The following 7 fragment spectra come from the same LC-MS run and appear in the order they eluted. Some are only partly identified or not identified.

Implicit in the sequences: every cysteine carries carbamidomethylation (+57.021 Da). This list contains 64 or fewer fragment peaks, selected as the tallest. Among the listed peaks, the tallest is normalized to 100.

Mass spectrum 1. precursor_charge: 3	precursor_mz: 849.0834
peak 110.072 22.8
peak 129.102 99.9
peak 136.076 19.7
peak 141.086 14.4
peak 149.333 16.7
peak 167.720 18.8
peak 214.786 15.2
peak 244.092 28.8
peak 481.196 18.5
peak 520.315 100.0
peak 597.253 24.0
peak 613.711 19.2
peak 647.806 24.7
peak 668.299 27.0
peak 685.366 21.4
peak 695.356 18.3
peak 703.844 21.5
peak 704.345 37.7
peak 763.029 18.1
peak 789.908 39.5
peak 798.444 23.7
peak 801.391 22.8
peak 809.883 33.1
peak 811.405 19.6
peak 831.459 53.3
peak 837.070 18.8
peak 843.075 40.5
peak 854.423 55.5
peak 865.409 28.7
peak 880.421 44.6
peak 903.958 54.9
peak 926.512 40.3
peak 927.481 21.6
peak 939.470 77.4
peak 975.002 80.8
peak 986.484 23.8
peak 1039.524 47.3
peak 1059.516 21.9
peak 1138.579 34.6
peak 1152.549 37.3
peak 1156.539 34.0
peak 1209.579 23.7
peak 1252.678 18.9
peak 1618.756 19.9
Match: KIWEQIQ(deam)PDLHTNAECVATYK (confidence 0.55); KIWEQIQPDLHTNAECVATYK as its M+1 isotope (confidence 0.20); other (confidence 0.25)
Deamidation and a 13C precursor both add about 1 Da.
Ions assigned under the best match:
peak 110.072 22.8 "Imm-H"
peak 129.102 99.9 "y(1)-H2O"
peak 136.076 19.7 "Imm-Y"
peak 141.086 14.4 "?"
peak 149.333 16.7 "?"
peak 167.720 18.8 "?"
peak 214.786 15.2 "?"
peak 244.092 28.8 "?"
peak 481.196 18.5 "?"
peak 520.315 100.0 "?"
peak 597.253 24.0 "?"
peak 613.711 19.2 "?"
peak 647.806 24.7 "?"
peak 668.299 27.0 "?"
peak 685.366 21.4 "b(5)"
peak 695.356 18.3 "b(11)++"
peak 703.844 21.5 "y(12)++"
peak 704.345 37.7 "?"
peak 763.029 18.1 "?"
peak 789.908 39.5 "?"
peak 798.444 23.7 "b(6)"
peak 801.391 22.8 "?"
peak 809.883 33.1 "y(14)++"
peak 811.405 19.6 "?"
peak 831.459 53.3 "?"
peak 837.070 18.8 "?"
peak 843.075 40.5 "parent-H2O+++"
peak 854.423 55.5 "?"
peak 865.409 28.7 "y(15)-H2O++"
peak 880.421 44.6 "?"
peak 903.958 54.9 "?"
peak 926.512 40.3 "?"
peak 927.481 21.6 "b(7)"
peak 939.470 77.4 "?"
peak 975.002 80.8 "?"
peak 986.484 23.8 "?"
peak 1039.524 47.3 "?"
peak 1059.516 21.9 "b(18)-NH3++"
peak 1138.579 34.6 "?"
peak 1152.549 37.3 "y(19)++"
peak 1156.539 34.0 "y(10)"
peak 1209.579 23.7 "?"
peak 1252.678 18.9 "b(10)"
peak 1618.756 19.9 "y(14)"

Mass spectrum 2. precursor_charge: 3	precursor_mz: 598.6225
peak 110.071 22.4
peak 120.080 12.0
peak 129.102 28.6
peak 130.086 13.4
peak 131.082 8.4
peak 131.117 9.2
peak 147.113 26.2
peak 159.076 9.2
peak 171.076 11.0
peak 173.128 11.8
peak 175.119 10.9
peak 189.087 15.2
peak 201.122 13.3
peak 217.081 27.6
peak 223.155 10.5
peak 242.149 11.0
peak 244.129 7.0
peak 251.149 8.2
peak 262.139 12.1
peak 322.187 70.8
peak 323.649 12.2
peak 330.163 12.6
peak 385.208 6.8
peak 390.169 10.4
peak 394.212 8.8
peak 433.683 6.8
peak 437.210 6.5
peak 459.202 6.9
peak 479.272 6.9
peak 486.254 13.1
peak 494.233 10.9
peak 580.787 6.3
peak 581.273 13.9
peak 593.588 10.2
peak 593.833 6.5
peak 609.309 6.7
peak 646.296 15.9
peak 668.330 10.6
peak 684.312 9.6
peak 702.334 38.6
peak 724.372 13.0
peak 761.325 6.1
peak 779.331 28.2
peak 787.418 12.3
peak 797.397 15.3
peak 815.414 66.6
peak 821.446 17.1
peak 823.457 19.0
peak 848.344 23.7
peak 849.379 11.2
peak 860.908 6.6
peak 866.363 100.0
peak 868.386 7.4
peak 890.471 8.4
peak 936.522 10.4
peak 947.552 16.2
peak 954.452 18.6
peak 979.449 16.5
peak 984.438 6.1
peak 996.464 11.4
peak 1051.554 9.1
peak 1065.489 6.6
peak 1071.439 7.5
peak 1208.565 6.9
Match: TDLEKDIISDT(-h2o)SGDFR (confidence 0.75); TDLEKDIISD(-h2o)TSGDFR (confidence 0.15); other (confidence 0.10)
These differ only in where the modification sits.
Ions assigned under the best match:
peak 110.071 22.4 "?"
peak 120.080 12.0 "Imm-F"
peak 129.102 28.6 "?"
peak 130.086 13.4 "?"
peak 131.082 8.4 "?"
peak 131.117 9.2 "?"
peak 147.113 26.2 "?"
peak 159.076 9.2 "?"
peak 171.076 11.0 "T(-h2o)S internal"
peak 173.128 11.8 "IS-CO internal"
peak 175.119 10.9 "y(1)"
peak 189.087 15.2 "a(2)"
peak 201.122 13.3 "IS internal"
peak 217.081 27.6 "b(2)"
peak 223.155 10.5 "?"
peak 242.149 11.0 "?"
peak 244.129 7.0 "KD internal"
peak 251.149 8.2 "?"
peak 262.139 12.1 "?"
peak 322.187 70.8 "y(2)"
peak 323.649 12.2 "y(6)-H2O++"
peak 330.163 12.6 "b(3)"
peak 385.208 6.8 "?"
peak 390.169 10.4 "y(7)++"
peak 394.212 8.8 "?"
peak 433.683 6.8 "y(8)++"
peak 437.210 6.5 "y(3)"
peak 459.202 6.9 "b(4)"
peak 479.272 6.9 "?"
peak 486.254 13.1 "DLEK internal"
peak 494.233 10.9 "y(4)"
peak 580.787 6.3 "?"
peak 581.273 13.9 "y(5)"
peak 593.588 10.2 "?"
peak 593.833 6.5 "?"
peak 609.309 6.7 "?"
peak 646.296 15.9 "y(6)-H2O"
peak 668.330 10.6 "y(12)++"
peak 684.312 9.6 "b(6)-H2O"
peak 702.334 38.6 "b(6)"
peak 724.372 13.0 "?"
peak 761.325 6.1 "y(7)-H2O"
peak 779.331 28.2 "y(7)"
peak 787.418 12.3 "a(7)"
peak 797.397 15.3 "b(7)-H2O"
peak 815.414 66.6 "b(7)"
peak 821.446 17.1 "?"
peak 823.457 19.0 "?"
peak 848.344 23.7 "y(8)-H2O"
peak 849.379 11.2 "?"
peak 860.908 6.6 "?"
peak 866.363 100.0 "y(8)"
peak 868.386 7.4 "?"
peak 890.471 8.4 "?"
peak 936.522 10.4 "?"
peak 947.552 16.2 "?"
peak 954.452 18.6 "?"
peak 979.449 16.5 "y(9)"
peak 984.438 6.1 "?"
peak 996.464 11.4 "?"
peak 1051.554 9.1 "?"
peak 1065.489 6.6 "?"
peak 1071.439 7.5 "?"
peak 1208.565 6.9 "?"

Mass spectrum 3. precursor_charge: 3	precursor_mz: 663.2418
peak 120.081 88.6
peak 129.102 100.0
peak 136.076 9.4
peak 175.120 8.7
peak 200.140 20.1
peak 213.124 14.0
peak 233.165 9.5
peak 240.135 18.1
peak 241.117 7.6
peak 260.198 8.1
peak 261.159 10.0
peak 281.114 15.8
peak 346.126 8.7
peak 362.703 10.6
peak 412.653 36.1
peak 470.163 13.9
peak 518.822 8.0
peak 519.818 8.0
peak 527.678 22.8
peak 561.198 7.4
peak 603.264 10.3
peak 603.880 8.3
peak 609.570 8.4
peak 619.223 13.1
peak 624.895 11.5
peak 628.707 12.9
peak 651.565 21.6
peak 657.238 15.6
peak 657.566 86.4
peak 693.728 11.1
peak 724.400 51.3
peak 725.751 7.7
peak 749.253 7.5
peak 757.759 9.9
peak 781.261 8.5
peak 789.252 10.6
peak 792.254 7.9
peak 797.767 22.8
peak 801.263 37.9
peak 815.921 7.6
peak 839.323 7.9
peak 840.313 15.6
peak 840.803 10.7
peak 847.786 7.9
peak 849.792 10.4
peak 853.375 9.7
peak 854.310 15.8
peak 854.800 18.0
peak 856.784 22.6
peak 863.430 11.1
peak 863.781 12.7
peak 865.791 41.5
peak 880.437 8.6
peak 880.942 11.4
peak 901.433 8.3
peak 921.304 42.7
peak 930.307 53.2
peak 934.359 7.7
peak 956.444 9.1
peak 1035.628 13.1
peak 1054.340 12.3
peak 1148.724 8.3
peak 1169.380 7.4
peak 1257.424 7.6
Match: KEESEESDDDMGFGLFD, carrying a calcium ion in place of two protons (+37.947 Da) at an undetermined site (confidence 0.40); other (confidence 0.60)
Ions assigned:
peak 120.081 88.6 "Imm-F"
peak 129.102 100.0 "?"
peak 136.076 9.4 "?"
peak 175.120 8.7 "?"
peak 200.140 20.1 "?"
peak 213.124 14.0 "?"
peak 233.165 9.5 "?"
peak 240.135 18.1 "b(2)-H2O"
peak 241.117 7.6 "b(2)-NH3"
peak 260.198 8.1 "?"
peak 261.159 10.0 "?"
peak 281.114 15.8 "y(2)"
peak 346.126 8.7 "EES internal"
peak 362.703 10.6 "?"
peak 412.653 36.1 "?"
peak 470.163 13.9 "?"
peak 518.822 8.0 "?"
peak 519.818 8.0 "?"
peak 527.678 22.8 "?"
peak 561.198 7.4 "?"
peak 603.264 10.3 "b(5)"
peak 603.880 8.3 "?"
peak 609.570 8.4 "?"
peak 619.223 13.1 "?"
peak 624.895 11.5 "?"
peak 628.707 12.9 "?"
peak 651.565 21.6 "?"
peak 657.238 15.6 "parent-H2O+++"
peak 657.566 86.4 "parent-NH3+++"
peak 693.728 11.1 "?"
peak 724.400 51.3 "?"
peak 725.751 7.7 "?"
peak 749.253 7.5 "?"
peak 757.759 9.9 "?"
peak 781.261 8.5 "?"
peak 789.252 10.6 "b(14)-NH3++"
peak 792.254 7.9 "?"
peak 797.767 22.8 "b(14)++"
peak 801.263 37.9 "?"
peak 815.921 7.6 "?"
peak 839.323 7.9 "?"
peak 840.313 15.6 "?"
peak 840.803 10.7 "?"
peak 847.786 7.9 "?"
peak 849.792 10.4 "?"
peak 853.375 9.7 "?"
peak 854.310 15.8 "b(15)++"
peak 854.800 18.0 "?"
peak 856.784 22.6 "?"
peak 863.430 11.1 "?"
peak 863.781 12.7 "?"
peak 865.791 41.5 "?"
peak 880.437 8.6 "?"
peak 880.942 11.4 "?"
peak 901.433 8.3 "?"
peak 921.304 42.7 "y(8)-H2O"
peak 930.307 53.2 "?"
peak 934.359 7.7 "b(8)"
peak 956.444 9.1 "?"
peak 1035.628 13.1 "?"
peak 1054.340 12.3 "y(9)"
peak 1148.724 8.3 "?"
peak 1169.380 7.4 "y(10)"
peak 1257.424 7.6 "?"

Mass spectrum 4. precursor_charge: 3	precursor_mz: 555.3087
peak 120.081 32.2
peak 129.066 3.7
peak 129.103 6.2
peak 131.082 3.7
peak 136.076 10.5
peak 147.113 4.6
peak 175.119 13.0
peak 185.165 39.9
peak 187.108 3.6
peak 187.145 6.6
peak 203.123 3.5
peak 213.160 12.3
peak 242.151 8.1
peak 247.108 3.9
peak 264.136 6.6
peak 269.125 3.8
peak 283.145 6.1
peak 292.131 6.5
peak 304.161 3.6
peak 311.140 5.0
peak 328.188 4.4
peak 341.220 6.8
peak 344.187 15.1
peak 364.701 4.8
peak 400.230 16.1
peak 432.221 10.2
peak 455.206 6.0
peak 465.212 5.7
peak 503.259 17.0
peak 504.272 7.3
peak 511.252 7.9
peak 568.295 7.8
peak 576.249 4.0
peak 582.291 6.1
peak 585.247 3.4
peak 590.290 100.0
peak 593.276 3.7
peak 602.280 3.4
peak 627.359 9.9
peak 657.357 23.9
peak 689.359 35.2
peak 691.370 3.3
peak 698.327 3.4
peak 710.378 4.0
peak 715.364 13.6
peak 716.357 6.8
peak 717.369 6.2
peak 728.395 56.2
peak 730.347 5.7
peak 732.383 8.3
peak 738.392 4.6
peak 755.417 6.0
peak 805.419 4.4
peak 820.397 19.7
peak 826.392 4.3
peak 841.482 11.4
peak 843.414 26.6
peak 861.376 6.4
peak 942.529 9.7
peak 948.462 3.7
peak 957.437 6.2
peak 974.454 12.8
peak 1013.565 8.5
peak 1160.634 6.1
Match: VIQYFATIAAT(-h2o)GDLAK (confidence 0.55); VIQYFATIAATGD(-h2o)LAK (confidence 0.25); other (confidence 0.20)
These differ only in where the modification sits.
Ions assigned under the best match:
peak 120.081 32.2 "Imm-F"
peak 129.066 3.7 "?"
peak 129.103 6.2 "y(1)-H2O"
peak 131.082 3.7 "?"
peak 136.076 10.5 "Imm-Y"
peak 147.113 4.6 "y(1)"
peak 175.119 13.0 "?"
peak 185.165 39.9 "a(2)"
peak 187.108 3.6 "?"
peak 187.145 6.6 "?"
peak 203.123 3.5 "?"
peak 213.160 12.3 "b(2)"
peak 242.151 8.1 "?"
peak 247.108 3.9 "?"
peak 264.136 6.6 "?"
peak 269.125 3.8 "?"
peak 283.145 6.1 "?"
peak 292.131 6.5 "?"
peak 304.161 3.6 "?"
peak 311.140 5.0 "?"
peak 328.188 4.4 "?"
peak 341.220 6.8 "b(3)"
peak 344.187 15.1 "?"
peak 364.701 4.8 "y(8)++"
peak 400.230 16.1 "?"
peak 432.221 10.2 "?"
peak 455.206 6.0 "?"
peak 465.212 5.7 "?"
peak 503.259 17.0 "?"
peak 504.272 7.3 "?"
peak 511.252 7.9 "?"
peak 568.295 7.8 "?"
peak 576.249 4.0 "?"
peak 582.291 6.1 "?"
peak 585.247 3.4 "?"
peak 590.290 100.0 "?"
peak 593.276 3.7 "?"
peak 602.280 3.4 "?"
peak 627.359 9.9 "?"
peak 657.357 23.9 "y(7)"
peak 689.359 35.2 "?"
peak 691.370 3.3 "?"
peak 698.327 3.4 "?"
peak 710.378 4.0 "y(8)-H2O"
peak 715.364 13.6 "?"
peak 716.357 6.8 "?"
peak 717.369 6.2 "y(14)-H2O++"
peak 728.395 56.2 "y(8)"
peak 730.347 5.7 "?"
peak 732.383 8.3 "?"
peak 738.392 4.6 "?"
peak 755.417 6.0 "?"
peak 805.419 4.4 "b(7)-H2O"
peak 820.397 19.7 "?"
peak 826.392 4.3 "?"
peak 841.482 11.4 "y(9)"
peak 843.414 26.6 "?"
peak 861.376 6.4 "?"
peak 942.529 9.7 "y(10)"
peak 948.462 3.7 "?"
peak 957.437 6.2 "?"
peak 974.454 12.8 "?"
peak 1013.565 8.5 "y(11)"
peak 1160.634 6.1 "y(12)"

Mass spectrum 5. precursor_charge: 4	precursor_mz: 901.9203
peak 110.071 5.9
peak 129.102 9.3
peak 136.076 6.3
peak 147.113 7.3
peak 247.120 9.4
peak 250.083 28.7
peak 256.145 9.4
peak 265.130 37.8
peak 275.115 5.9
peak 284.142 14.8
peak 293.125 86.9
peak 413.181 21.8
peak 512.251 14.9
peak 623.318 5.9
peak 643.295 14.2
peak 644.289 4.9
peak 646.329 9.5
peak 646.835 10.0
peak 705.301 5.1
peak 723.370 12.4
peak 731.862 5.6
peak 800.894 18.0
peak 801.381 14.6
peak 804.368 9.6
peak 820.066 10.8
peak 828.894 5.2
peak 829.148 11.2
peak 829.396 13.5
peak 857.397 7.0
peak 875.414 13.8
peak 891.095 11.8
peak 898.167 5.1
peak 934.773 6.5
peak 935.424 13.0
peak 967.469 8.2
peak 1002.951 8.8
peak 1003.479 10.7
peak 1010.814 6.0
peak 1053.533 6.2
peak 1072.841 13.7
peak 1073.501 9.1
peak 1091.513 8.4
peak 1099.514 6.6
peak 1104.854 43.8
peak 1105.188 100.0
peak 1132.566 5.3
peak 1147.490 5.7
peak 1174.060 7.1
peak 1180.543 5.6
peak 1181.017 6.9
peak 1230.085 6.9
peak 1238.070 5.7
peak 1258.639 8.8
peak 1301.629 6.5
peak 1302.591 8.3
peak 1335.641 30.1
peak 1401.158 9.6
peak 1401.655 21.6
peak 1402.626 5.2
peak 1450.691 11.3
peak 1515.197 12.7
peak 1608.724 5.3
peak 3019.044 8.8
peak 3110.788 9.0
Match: unknown

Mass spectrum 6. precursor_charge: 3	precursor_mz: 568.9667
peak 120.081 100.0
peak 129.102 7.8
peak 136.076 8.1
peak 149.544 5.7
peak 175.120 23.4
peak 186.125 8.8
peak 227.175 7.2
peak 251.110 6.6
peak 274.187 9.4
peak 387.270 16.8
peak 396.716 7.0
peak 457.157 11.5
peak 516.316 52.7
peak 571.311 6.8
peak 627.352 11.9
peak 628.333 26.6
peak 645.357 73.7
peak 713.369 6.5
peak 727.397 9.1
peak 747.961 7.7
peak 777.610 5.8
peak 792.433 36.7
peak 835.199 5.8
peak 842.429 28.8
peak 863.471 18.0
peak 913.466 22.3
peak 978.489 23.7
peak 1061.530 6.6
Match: GKIEEAVN(deam)AFEELVR (confidence 0.99)
Ions assigned:
peak 120.081 100.0 "Imm-F"
peak 129.102 7.8 "?"
peak 136.076 8.1 "?"
peak 149.544 5.7 "?"
peak 175.120 23.4 "y(1)"
peak 186.125 8.8 "b(2)"
peak 227.175 7.2 "?"
peak 251.110 6.6 "?"
peak 274.187 9.4 "y(2)"
peak 387.270 16.8 "y(3)"
peak 396.716 7.0 "y(6)++"
peak 457.157 11.5 "?"
peak 516.316 52.7 "y(4)"
peak 571.311 6.8 "?"
peak 627.352 11.9 "y(5)-H2O"
peak 628.333 26.6 "b(6)"
peak 645.357 73.7 "y(5)"
peak 713.369 6.5 "?"
peak 727.397 9.1 "b(7)"
peak 747.961 7.7 "?"
peak 777.610 5.8 "?"
peak 792.433 36.7 "y(6)"
peak 835.199 5.8 "?"
peak 842.429 28.8 "b(8)"
peak 863.471 18.0 "y(7)"
peak 913.466 22.3 "b(9)"
peak 978.489 23.7 "y(8)"
peak 1061.530 6.6 "?"

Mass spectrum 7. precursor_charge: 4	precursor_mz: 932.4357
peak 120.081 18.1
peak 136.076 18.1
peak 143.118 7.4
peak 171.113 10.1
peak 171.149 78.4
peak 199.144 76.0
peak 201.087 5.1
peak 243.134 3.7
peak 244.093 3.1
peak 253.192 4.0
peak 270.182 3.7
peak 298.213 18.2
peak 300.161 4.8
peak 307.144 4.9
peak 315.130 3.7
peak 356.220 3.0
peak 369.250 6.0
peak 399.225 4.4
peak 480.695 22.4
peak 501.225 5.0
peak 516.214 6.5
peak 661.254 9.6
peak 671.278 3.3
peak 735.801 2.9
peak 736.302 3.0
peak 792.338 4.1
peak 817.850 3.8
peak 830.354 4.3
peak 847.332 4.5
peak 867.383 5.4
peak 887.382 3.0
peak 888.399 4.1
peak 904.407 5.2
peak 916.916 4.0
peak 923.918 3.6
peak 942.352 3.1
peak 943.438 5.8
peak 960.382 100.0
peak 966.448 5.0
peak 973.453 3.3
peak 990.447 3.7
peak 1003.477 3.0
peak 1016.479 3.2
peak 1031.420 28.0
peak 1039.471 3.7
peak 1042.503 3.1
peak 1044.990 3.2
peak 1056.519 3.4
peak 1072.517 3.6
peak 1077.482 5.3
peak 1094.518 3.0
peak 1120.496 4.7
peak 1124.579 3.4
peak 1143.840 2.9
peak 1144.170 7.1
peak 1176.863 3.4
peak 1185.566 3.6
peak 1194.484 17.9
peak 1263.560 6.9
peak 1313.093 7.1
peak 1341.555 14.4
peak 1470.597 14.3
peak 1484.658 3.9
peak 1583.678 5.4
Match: VVVAENFDDIVNEEDKDVLIEFYAP(ox)WCGHCK (confidence 0.85); other (confidence 0.15)
Ions assigned:
peak 120.081 18.1 "Imm-F"
peak 136.076 18.1 "Imm-Y"
peak 143.118 7.4 "VA-CO internal"
peak 171.113 10.1 "VA internal"
peak 171.149 78.4 "a(2)"
peak 199.144 76.0 "b(2)"
peak 201.087 5.1 "AE internal"
peak 243.134 3.7 "IE internal"
peak 244.093 3.1 "EN internal"
peak 253.192 4.0 "?"
peak 270.182 3.7 "VVA internal"
peak 298.213 18.2 "b(3)"
peak 300.161 4.8 "?"
peak 307.144 4.9 "y(2)"
peak 315.130 3.7 "AEN internal"
peak 356.220 3.0 "LIE internal"
peak 369.250 6.0 "b(4)"
peak 399.225 4.4 "VVAE internal"
peak 480.695 22.4 "y(7)++"
peak 501.225 5.0 "y(4)"
peak 516.214 6.5 "y(8)++"
peak 661.254 9.6 "y(5)"
peak 671.278 3.3 "y(10)++"
peak 735.801 2.9 "y(11)++"
peak 736.302 3.0 "y(11)++ isotope"
peak 792.338 4.1 "y(12)++"
peak 817.850 3.8 "?"
peak 830.354 4.3 "?"
peak 847.332 4.5 "y(6)"
peak 867.383 5.4 "?"
peak 887.382 3.0 "?"
peak 888.399 4.1 "?"
peak 904.407 5.2 "?"
peak 916.916 4.0 "?"
peak 923.918 3.6 "?"
peak 942.352 3.1 "?"
peak 943.438 5.8 "?"
peak 960.382 100.0 "y(7)"
peak 966.448 5.0 "b(17)++"
peak 973.453 3.3 "?"
peak 990.447 3.7 "?"
peak 1003.477 3.0 "?"
peak 1016.479 3.2 "?"
peak 1031.420 28.0 "y(8)"
peak 1039.471 3.7 "?"
peak 1042.503 3.1 "?"
peak 1044.990 3.2 "?"
peak 1056.519 3.4 "?"
peak 1072.517 3.6 "b(19)++"
peak 1077.482 5.3 "?"
peak 1094.518 3.0 "?"
peak 1120.496 4.7 "?"
peak 1124.579 3.4 "?"
peak 1143.840 2.9 "y(28)+++"
peak 1144.170 7.1 "y(28)+++ isotope"
peak 1176.863 3.4 "y(29)+++"
peak 1185.566 3.6 "?"
peak 1194.484 17.9 "y(9)"
peak 1263.560 6.9 "y(20)++"
peak 1313.093 7.1 "y(21)++"
peak 1341.555 14.4 "y(10)"
peak 1470.597 14.3 "y(11)"
peak 1484.658 3.9 "y(24)++"
peak 1583.678 5.4 "y(12)"

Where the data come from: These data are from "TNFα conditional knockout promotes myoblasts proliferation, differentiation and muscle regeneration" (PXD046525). The analysed material came from Mus musculus. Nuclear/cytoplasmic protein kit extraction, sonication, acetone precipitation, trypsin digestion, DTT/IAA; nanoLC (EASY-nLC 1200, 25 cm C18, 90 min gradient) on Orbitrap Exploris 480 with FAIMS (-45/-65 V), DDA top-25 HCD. Sample details: material: primary myoblasts; genotype: floxed control (Tnf flox); time: 2 days differentiation; extract: nuclear protein fraction. Proteolysis: trypsin. Instrument = Orbitrap Exploris 480; fragmentation = HCD.